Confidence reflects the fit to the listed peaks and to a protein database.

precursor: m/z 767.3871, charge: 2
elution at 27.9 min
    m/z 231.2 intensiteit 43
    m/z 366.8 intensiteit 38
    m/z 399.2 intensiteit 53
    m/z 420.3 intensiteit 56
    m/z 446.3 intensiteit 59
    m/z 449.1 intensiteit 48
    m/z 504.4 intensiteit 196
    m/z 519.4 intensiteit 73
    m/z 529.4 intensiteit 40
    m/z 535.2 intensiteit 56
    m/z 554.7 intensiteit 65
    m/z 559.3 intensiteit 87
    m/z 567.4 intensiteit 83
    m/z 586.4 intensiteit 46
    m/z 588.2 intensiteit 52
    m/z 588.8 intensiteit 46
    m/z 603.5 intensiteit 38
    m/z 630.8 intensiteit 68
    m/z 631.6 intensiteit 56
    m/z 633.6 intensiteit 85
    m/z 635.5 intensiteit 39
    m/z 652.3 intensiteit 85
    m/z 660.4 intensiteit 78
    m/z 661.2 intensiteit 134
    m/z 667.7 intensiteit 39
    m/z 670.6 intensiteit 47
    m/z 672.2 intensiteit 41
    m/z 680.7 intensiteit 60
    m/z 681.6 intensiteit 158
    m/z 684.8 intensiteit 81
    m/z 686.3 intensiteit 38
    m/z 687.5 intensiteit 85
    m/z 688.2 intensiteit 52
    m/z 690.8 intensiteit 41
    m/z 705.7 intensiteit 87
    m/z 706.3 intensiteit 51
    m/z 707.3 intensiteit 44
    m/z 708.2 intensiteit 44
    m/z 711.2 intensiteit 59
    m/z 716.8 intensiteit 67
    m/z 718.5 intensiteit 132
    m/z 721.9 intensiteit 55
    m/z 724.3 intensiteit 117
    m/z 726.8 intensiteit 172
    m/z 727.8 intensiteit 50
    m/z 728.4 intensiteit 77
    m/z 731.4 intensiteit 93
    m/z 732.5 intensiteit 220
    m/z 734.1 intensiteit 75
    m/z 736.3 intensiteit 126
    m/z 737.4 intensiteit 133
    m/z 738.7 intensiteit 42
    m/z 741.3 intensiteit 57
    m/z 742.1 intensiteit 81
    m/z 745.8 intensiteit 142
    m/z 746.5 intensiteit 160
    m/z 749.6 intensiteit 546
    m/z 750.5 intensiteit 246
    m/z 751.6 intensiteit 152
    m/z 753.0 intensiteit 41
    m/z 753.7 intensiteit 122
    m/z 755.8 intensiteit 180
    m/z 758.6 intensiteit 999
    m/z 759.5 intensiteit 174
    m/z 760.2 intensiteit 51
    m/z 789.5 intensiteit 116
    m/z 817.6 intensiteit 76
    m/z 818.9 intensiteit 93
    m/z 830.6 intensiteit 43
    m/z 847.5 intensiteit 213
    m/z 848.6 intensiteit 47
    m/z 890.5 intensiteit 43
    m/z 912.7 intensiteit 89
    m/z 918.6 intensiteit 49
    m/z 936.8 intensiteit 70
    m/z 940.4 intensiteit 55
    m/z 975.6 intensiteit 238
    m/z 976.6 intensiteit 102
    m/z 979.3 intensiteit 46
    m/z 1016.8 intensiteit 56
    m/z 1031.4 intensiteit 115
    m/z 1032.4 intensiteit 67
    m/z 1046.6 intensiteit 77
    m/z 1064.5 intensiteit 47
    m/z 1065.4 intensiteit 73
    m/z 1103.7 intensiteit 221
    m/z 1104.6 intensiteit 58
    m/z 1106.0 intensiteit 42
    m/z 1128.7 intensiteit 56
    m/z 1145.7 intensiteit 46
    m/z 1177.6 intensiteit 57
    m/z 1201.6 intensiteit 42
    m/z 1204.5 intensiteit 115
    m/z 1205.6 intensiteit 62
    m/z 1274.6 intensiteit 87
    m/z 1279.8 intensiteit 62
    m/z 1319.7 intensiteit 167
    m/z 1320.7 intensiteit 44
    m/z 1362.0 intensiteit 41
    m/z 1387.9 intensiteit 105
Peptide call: ITDTGAQTLEDEIK
Confidence: 99%
PTMs: none; Calculated mass: 1532.7570 Da; Error: +1.7 ppm; Explained intensity: 34%; Precursor neutral mass: 1532.760 Da
Fragment annotation:
504.4	y4
559.3	b6
633.6	y5
687.5	b7
728.4	y6-H2O
746.5	y6
758.6	p-H2O 2+
830.6	y7-NH3
847.5	y7
848.6	y7 M+1
975.6	y8
976.6	y8 M+1
1046.6	y9
1103.7	y10
1104.6	y10 M+1
1145.7	b11
1204.5	y11
1205.6	y11 M+1
1274.6	b12
1319.7	y12
1320.7	y12 M+1
1387.9	b13

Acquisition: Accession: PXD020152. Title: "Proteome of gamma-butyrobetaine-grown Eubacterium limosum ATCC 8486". Sample species: Eubacterium limosum. Protease used: trypsin. What were the spectra measured on? Orbitrap Fusion. The fragment scans are low resolution (about ±0.5 m/z).